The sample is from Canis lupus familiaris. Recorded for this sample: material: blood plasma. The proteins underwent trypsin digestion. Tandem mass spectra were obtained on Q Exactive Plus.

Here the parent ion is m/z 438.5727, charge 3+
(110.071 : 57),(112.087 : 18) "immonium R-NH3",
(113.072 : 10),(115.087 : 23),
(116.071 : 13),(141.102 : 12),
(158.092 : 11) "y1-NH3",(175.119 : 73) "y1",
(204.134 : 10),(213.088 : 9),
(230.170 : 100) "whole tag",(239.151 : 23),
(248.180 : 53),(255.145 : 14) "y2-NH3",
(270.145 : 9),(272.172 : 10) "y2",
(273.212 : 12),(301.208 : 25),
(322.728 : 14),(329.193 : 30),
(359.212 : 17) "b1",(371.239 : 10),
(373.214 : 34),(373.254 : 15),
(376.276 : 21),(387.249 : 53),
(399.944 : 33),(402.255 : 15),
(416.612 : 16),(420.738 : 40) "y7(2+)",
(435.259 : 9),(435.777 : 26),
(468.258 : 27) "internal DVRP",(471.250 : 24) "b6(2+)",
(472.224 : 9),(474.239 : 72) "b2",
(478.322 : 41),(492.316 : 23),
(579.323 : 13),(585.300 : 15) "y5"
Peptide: [TMT6plex]-EDVRPDTPR
Confidence: 99%
Competing matches: none found
PTMs: a TMT 6/10/11-plex tag on the N-terminus; Formula: C52[13C]4H93N16[15N]O19; Monoisotopic mass: 1312.6938 Da; Precursor error: +1.9 ppm; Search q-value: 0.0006; Order taken from the database: V3-R4, P5-D6